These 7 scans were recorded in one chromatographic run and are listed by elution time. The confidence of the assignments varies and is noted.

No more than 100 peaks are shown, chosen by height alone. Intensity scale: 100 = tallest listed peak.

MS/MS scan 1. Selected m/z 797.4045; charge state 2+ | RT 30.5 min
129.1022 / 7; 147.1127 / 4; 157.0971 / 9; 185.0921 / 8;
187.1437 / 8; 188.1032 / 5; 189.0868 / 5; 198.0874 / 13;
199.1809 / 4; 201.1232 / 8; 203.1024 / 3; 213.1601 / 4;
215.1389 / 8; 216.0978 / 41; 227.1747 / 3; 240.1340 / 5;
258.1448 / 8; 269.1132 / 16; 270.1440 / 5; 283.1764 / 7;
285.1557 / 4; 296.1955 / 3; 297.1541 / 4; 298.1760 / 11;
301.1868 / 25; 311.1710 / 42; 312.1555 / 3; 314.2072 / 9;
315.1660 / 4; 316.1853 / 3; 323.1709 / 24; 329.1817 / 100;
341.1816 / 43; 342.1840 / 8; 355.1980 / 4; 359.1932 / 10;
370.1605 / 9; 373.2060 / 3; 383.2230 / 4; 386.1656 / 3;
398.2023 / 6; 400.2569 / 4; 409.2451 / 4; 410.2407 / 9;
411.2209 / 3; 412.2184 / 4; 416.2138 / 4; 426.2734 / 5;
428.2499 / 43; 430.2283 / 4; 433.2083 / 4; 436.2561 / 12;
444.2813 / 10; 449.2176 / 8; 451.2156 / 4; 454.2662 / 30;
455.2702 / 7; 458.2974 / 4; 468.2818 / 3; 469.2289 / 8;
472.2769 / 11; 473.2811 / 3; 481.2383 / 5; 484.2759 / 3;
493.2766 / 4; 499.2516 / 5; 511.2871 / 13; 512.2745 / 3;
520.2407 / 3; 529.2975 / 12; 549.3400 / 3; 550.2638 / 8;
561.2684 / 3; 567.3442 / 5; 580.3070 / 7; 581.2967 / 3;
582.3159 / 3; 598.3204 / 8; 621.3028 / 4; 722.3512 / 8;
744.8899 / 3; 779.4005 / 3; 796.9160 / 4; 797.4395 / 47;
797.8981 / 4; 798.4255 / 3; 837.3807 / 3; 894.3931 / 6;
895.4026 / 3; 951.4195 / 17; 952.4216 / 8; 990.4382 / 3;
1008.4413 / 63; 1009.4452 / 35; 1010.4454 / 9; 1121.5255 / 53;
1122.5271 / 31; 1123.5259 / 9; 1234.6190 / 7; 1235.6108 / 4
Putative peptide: GVTTIIGGGDTATC[Carbamidomethyl]AAK as its M+1 isotope
Estimated confidence: 99%
Peak labels:
1008.4413	y(11)+
1121.5255	y(12)+
341.1816	b(4)-H2O+
1009.4452	y(11)+ M+1
1122.5271	y(12)+ M+1
454.2662	b(5)-H2O+
951.4195	y(10)+
472.2769	b(5)+
298.1760	int(TTI-H2O)
444.2813	a(5)+
359.1932	b(4)+
1123.5259	y(12)+ M+2
1010.4454	y(11)+ M+2
157.0971	b(2)+
449.2176	y(4)+
550.2638	y(5)+
201.1232	y(2)-NH3+
342.1840	b(4)-H2O+ M+1
952.4216	y(10)+ M+1
258.1448	b(3)+
722.3512	y(7)+
129.1022	a(2)+
455.2702	b(5)-H2O+ M+1
1234.6190	y(13)+
894.3931	y(9)+
240.1340	b(3)-H2O+
567.3442	b(6)-H2O+
621.3028	y(6)+
285.1557	int(IGGG)
147.1127	y(1)+
837.3807	y(8)+
473.2811	b(5)+ M+1
895.4026	y(9)+ M+1
561.2684	y(12)++
316.1853	int(TTI)
990.4382	y(11)-H2O+

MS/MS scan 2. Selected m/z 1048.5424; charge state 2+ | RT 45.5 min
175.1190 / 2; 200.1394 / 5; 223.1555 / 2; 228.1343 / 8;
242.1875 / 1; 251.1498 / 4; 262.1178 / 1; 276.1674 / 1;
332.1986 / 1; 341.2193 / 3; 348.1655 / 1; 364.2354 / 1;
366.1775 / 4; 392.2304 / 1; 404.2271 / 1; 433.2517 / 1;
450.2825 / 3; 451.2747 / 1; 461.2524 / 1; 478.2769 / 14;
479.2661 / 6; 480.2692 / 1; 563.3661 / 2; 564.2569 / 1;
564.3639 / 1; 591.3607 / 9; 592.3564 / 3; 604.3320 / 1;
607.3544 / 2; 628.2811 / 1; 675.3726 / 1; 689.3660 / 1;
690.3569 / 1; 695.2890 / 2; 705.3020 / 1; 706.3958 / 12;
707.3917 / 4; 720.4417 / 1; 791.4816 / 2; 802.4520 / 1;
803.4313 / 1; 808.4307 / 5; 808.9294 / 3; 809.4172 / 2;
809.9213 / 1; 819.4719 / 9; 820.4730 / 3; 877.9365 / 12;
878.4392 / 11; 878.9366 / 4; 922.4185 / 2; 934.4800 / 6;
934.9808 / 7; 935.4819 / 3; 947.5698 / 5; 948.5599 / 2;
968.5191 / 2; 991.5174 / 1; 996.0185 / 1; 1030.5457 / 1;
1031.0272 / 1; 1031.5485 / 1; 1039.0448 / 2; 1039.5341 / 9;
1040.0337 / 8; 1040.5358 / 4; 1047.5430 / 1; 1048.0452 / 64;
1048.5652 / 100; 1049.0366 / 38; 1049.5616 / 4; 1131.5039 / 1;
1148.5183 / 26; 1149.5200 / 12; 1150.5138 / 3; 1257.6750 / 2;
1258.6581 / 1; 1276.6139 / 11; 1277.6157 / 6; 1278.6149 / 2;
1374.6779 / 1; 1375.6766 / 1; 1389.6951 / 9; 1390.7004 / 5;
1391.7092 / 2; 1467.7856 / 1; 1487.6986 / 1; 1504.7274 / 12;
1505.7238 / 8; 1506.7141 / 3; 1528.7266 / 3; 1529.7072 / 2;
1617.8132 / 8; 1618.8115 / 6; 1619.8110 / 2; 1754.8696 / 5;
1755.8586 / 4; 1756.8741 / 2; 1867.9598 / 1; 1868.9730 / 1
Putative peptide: NIIHLDIKPENIMC[Carbamidomethyl]QTR as its M+1 isotope
Estimated confidence: 99%
Peak labels:
1048.0452	precursor++
1148.5183	y(9)+
478.2769	b(4)+
1149.5200	y(9)+ M+1
1504.7274	y(12)+
877.9365	y(14)++
706.3958	b(6)+
1276.6139	y(10)+
878.4392	y(14)++ M+1
591.3607	b(5)+
1389.6951	y(11)+
819.4719	b(7)+
1039.5341	precursor-NH3++
1617.8132	y(13)+
1505.7238	y(12)+ M+1
228.1343	b(2)+
1040.0337	precursor-NH3++ M+1
934.9808	y(15)++ M+1
934.4800	y(15)++
1277.6157	y(10)+ M+1
1618.8115	y(13)+ M+1
200.1394	a(2)+
1754.8696	y(14)+
947.5698	b(8)+
1390.7004	y(11)+ M+1
878.9366	y(14)++ M+2
251.1498	int(IH)
366.1775	int(HLD)
1755.8586	y(14)+ M+1
1040.5358	precursor-NH3++ M+2
820.4730	b(7)+ M+1
1150.5138	y(9)+ M+2
450.2825	a(4)+
935.4819	y(15)++ M+2
1506.7141	y(12)+ M+2
341.2193	b(3)+
563.3661	a(5)+
809.4172	y(13)++
1619.8110	y(13)+ M+2
1039.0448	precursor-H2O++
175.1190	y(1)+
922.4185	y(7)+
1391.7092	y(11)+ M+2
223.1555	int(IH-CO)
1756.8741	y(14)+ M+2
1278.6149	y(10)+ M+2
695.2890	y(5)+
791.4816	a(7)+
564.2569	y(4)+
689.3660	b(6)-NH3+
364.2354	int(IIH)
461.2524	b(4)-NH3+
809.9213	y(13)++ M+1
1487.6986	y(12)-NH3+
242.1875	int(IK)
404.2271	y(3)+
802.4520	b(7)-NH3+
1131.5039	y(9)-NH3+
1867.9598	y(15)+
276.1674	y(2)+
1868.9730	y(15)+ M+1

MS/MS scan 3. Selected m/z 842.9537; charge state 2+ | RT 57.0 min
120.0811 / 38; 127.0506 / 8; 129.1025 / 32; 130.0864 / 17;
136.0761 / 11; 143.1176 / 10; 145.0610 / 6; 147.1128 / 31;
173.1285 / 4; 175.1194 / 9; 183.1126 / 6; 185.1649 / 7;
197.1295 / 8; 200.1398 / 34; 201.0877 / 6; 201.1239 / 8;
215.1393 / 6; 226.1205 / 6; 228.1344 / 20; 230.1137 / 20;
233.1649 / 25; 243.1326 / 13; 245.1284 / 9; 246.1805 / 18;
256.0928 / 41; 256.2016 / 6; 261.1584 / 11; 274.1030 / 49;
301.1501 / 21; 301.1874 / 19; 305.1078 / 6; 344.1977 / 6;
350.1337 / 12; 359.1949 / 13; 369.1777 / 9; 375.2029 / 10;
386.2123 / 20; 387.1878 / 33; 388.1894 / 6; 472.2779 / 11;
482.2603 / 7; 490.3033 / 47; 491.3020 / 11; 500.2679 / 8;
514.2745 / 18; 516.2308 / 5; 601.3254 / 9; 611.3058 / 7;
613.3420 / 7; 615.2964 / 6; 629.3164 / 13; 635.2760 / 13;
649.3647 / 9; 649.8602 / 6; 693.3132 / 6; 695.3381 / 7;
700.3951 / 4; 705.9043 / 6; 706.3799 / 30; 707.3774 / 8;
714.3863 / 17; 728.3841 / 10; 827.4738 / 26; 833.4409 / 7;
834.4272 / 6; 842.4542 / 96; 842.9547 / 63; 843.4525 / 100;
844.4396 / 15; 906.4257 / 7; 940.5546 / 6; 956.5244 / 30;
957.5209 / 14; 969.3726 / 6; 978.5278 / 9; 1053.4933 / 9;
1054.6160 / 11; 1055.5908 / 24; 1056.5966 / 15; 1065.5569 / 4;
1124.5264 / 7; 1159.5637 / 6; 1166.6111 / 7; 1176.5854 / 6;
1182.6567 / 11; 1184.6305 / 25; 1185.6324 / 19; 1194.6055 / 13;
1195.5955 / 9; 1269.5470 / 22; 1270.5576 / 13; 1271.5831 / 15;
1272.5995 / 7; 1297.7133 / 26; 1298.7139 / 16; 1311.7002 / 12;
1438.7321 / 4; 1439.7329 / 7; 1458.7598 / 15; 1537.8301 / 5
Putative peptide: GSEILEVLHSEPFVK as its M+1 isotope
Estimated confidence: 99%
Peak labels:
843.4525	precursor++ M+2
842.4542	precursor++
842.9547	precursor++ M+1
274.1030	b(3)+
490.3033	y(4)+
256.0928	b(3)-H2O+
120.0811	imm(F)
387.1878	b(4)+
129.1025	y(1)-H2O+
147.1128	y(1)+
956.5244	y(8)+
706.3799	y(6)+
1297.7133	y(11)+
1184.6305	y(10)+
1055.5908	y(9)+
1185.6324	y(10)+ M+1
246.1805	y(2)+
130.0864	y(1)-NH3+
1298.7139	y(11)+ M+1
1056.5966	y(9)+ M+1
957.5209	y(8)+ M+1
243.1326	int(EI)
629.3164	b(6)+
1194.6055	b(11)+
359.1949	a(4)+
491.3020	y(4)+ M+1
472.2779	a(5)+
728.3841	b(7)+
649.3647	y(11)++
369.1777	b(4)-H2O+
978.5278	b(9)+
245.1284	int(PF)
500.2679	b(5)+
707.3774	y(6)+ M+1
127.0506	b(2)-H2O+
833.4409	precursor-H2O++
611.3058	b(6)-H2O+
1166.6111	y(10)-H2O+
482.2603	b(5)-H2O+
1439.7329	b(13)+ M+1
215.1393	int(EI-CO)
145.0610	b(2)+
344.1977	int(PFV)
1176.5854	b(11)-H2O+
388.1894	b(4)+ M+1
649.8602	y(11)++ M+1
705.9043	y(12)++
1065.5569	b(10)+
1438.7321	b(13)+

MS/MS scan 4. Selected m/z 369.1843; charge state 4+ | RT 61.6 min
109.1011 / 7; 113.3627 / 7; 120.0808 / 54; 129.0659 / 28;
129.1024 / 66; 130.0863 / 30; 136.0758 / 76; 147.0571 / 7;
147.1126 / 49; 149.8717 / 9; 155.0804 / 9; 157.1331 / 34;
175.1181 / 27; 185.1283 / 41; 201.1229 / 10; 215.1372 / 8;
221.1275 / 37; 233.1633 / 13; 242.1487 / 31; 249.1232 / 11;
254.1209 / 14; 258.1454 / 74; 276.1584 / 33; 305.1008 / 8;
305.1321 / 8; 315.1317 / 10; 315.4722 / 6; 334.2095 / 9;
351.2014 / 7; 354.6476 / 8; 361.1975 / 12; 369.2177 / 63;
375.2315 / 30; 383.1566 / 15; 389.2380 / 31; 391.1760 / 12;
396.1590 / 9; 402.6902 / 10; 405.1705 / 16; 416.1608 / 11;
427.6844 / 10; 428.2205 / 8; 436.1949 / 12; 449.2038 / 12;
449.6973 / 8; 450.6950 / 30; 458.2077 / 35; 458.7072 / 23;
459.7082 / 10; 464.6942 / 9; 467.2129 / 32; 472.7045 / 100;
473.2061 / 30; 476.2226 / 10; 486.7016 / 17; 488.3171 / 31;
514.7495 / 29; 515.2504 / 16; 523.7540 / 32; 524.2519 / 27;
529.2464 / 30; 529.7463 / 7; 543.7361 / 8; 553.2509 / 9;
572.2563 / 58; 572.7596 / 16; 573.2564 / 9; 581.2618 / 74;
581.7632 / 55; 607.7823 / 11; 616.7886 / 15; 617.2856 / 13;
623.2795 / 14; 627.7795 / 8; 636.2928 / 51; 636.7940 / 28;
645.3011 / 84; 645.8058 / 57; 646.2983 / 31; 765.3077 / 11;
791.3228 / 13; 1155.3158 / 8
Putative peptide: LAGADIETYLLEK + a calcium ion in place of two protons (+37.947 Da) (site open)
Estimated confidence: 90%
Peak labels:
645.3011	y(11)++
136.0758	imm(Y)
258.1454	y(2)-H2O+
581.2618	y(9)++
129.1024	y(1)-H2O+
572.2563	y(9)-H2O++
645.8058	y(11)++ M+1
581.7632	y(9)++ M+1
636.2928	y(11)-H2O++
147.1126	y(1)+
185.1283	b(2)+
458.2077	y(7)-H2O++
157.1331	a(2)+
276.1584	y(2)+
523.7540	y(8)++
467.2129	y(7)++
389.2380	y(3)+
242.1487	b(3)+
130.0863	y(1)-NH3+
514.7495	y(8)-H2O++
129.0659	int(AG)
636.7940	y(11)-H2O++ M+1
524.2519	y(8)++ M+1
458.7072	y(7)-H2O++ M+1
515.2504	y(8)-H2O++ M+1
572.7596	y(9)-H2O++ M+1
616.7886	y(10)++
791.3228	b(8)-H2O+
617.2856	y(10)++ M+1
607.7823	y(10)-H2O++
315.1317	int(AGAD)
573.2564	y(9)-H2O++ M+2
428.2205	b(5)+

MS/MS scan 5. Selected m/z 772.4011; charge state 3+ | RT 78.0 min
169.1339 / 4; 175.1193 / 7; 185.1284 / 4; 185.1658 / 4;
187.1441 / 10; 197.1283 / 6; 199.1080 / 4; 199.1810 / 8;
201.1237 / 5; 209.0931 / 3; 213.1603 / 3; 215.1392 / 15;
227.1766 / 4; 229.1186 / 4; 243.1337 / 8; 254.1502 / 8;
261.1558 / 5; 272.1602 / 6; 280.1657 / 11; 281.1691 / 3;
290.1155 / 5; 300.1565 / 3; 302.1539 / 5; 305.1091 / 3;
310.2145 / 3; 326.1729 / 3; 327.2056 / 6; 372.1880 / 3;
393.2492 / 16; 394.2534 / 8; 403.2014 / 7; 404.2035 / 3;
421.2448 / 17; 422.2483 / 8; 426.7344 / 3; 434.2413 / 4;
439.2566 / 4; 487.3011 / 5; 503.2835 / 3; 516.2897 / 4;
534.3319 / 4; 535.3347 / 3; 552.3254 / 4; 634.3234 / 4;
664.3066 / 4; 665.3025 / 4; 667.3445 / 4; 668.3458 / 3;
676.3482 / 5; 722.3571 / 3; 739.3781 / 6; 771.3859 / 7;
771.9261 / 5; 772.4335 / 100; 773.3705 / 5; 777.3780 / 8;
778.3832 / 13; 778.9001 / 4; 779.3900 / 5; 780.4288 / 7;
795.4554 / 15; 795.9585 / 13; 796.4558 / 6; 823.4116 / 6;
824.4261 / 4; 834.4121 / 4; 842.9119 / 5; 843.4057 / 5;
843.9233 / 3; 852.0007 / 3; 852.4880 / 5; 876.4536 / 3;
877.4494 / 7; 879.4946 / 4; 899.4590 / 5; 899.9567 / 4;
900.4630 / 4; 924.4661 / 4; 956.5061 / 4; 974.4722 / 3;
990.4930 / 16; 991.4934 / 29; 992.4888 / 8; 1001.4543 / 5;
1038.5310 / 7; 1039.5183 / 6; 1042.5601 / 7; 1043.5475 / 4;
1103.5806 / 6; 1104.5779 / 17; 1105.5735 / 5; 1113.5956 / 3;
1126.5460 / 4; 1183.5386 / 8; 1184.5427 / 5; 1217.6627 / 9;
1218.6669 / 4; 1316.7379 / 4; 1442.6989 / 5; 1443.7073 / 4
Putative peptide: ITGMLLEIDNSELIHMIENK as its M+2 isotope
Estimated confidence: 99%
Peak labels:
215.1392	b(2)+
778.3832	y(13)++
187.1441	a(2)+
254.1502	b(3)-H2O+
403.2014	b(4)+
272.1602	b(3)+
197.1283	b(2)-H2O+
261.1558	y(2)+
302.1539	int(GML)
290.1155	int(TGM)
899.4590	y(15)++
1442.6989	y(12)+
842.9119	y(14)++
899.9567	y(15)++ M+1
516.2897	b(5)+
634.3234	y(5)+
900.4630	y(15)++ M+2
1443.7073	y(12)+ M+1
834.4121	y(14)-NH3++
404.2035	b(4)+ M+1
503.2835	y(4)+
372.1880	y(3)-H2O+

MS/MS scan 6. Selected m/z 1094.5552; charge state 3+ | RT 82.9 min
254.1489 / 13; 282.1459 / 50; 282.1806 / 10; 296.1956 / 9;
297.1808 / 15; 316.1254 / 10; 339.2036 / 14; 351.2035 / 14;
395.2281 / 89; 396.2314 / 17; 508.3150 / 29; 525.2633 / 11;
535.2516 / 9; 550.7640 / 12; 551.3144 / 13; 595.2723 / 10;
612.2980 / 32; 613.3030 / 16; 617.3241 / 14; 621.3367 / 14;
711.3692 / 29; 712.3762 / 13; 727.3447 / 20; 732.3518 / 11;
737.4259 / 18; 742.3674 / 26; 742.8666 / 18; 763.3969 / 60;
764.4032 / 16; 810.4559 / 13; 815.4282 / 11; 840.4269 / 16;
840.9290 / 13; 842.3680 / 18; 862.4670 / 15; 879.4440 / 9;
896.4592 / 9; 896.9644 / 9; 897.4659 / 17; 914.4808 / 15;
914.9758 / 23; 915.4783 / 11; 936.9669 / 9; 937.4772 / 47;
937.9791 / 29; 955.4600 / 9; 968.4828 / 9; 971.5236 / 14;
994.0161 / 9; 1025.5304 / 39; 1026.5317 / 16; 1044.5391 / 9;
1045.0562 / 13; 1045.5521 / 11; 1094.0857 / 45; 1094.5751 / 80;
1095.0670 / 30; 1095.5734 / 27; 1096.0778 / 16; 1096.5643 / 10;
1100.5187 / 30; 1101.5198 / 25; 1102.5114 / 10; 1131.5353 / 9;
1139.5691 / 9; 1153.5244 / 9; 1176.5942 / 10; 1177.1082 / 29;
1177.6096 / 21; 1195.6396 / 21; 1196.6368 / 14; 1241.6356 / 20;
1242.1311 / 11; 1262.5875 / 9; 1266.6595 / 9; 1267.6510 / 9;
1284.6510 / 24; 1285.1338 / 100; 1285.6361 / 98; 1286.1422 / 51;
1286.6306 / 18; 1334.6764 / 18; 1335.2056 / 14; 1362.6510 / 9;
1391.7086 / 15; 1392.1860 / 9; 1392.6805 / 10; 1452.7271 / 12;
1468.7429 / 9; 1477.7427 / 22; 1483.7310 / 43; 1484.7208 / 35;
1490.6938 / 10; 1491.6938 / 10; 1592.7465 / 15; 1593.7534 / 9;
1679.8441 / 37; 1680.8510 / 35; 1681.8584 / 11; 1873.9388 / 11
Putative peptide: ALQDPLVC[Carbamidomethyl]AYMVEPIQGEAGIYVPDAGYLK as its M+1 isotope
Estimated confidence: 75%
Could also be: ALQDPLVC[Carbamidomethyl]AYMVEPIQ[Deamidated]GEAGIYVPDAGYLK 15%
Peak labels (top candidate):
763.3969	y(7)+
1025.5304	y(9)+
1195.6396	y(11)+
737.4259	b(7)+
897.4659	b(8)+
1026.5317	y(9)+ M+1
764.4032	y(7)+ M+1
862.4670	y(8)+
1196.6368	y(11)+ M+1
551.3144	y(5)+
1452.7271	y(14)+
525.2633	b(5)+
1490.6938	b(13)+
1491.6938	b(13)+ M+1
1131.5353	b(10)+
968.4828	b(9)+
1262.5875	b(11)+
1266.6595	y(12)+
879.4440	b(8)-H2O+

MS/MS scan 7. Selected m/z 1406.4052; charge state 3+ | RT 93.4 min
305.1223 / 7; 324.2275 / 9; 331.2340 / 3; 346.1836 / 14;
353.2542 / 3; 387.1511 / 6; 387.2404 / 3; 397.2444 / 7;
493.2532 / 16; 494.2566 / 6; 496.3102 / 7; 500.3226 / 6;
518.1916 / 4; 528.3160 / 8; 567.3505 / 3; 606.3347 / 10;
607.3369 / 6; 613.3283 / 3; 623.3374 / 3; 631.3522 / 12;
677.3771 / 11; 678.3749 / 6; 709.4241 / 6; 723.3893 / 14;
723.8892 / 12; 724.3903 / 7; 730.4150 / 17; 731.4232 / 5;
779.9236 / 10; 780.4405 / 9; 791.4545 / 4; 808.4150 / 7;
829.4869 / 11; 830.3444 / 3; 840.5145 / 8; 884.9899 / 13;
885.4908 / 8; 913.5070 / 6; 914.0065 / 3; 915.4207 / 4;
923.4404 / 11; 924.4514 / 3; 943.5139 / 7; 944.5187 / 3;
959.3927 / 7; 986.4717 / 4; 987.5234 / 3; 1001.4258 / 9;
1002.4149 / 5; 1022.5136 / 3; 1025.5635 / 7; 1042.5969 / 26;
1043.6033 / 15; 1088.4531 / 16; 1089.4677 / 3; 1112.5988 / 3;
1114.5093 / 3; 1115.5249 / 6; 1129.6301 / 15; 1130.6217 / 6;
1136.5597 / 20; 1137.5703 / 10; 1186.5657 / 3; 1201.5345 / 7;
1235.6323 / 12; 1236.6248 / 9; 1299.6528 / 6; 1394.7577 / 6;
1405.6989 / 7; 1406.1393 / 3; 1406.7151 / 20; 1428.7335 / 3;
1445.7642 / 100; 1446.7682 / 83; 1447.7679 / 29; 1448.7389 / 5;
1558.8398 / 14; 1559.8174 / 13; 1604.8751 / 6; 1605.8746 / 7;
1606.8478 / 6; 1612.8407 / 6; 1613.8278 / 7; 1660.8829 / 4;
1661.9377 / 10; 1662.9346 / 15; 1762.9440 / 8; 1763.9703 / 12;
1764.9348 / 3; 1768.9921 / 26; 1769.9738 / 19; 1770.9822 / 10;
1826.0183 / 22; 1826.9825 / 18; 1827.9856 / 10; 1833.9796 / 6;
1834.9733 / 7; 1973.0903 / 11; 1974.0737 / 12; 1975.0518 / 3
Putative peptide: YVAPTVVVNVSPTDGIMQEEIFGPILPIVNVDNAYEAIK as its M+2 isotope
Estimated confidence: 98%
Peak labels:
1445.7642	y(13)+
1446.7682	y(13)+ M+1
1447.7679	y(13)+ M+2
1768.9921	y(16)+
1042.5969	b(10)+
1826.0183	y(17)+
1136.5597	y(10)+
730.4150	b(7)+
1129.6301	b(11)+
1043.6033	b(10)+ M+1
723.3893	y(13)++
1558.8398	y(14)+
884.9899	y(16)++
1235.6323	y(11)+
631.3522	b(6)+
723.8892	y(13)++ M+1
1973.0903	y(18)+
829.4869	b(8)+
923.4404	y(8)+
1137.5703	y(10)+ M+1
779.9236	y(14)++
324.2275	int(PIL)
885.4908	y(16)++ M+1
496.3102	int(PTVVV)
808.4150	y(7)+
1025.5635	b(10)-NH3+
724.3903	y(13)++ M+2
397.2444	int(PTVV)
943.5139	b(9)+
387.1511	int(QEE)
1612.8407	b(16)+
1833.9796	y(34)-NH3++
913.5070	y(17)++
731.4232	b(7)+ M+1
518.1916	int(MQEE)
331.2340	y(3)+
944.5187	b(9)+ M+1
924.4514	y(8)+ M+1
1428.7335	y(13)-NH3+
1112.5988	b(11)-NH3+
914.0065	y(17)++ M+1
623.3374	y(5)+
613.3283	b(6)-H2O+
1022.5136	y(9)+

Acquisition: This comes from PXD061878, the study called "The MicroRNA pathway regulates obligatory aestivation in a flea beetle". The sample under study is from Psylliodes chrysocephalus. The digesting enzyme was trypsin. Peptides were fragmented with HCD and the spectra were recorded on Q Exactive.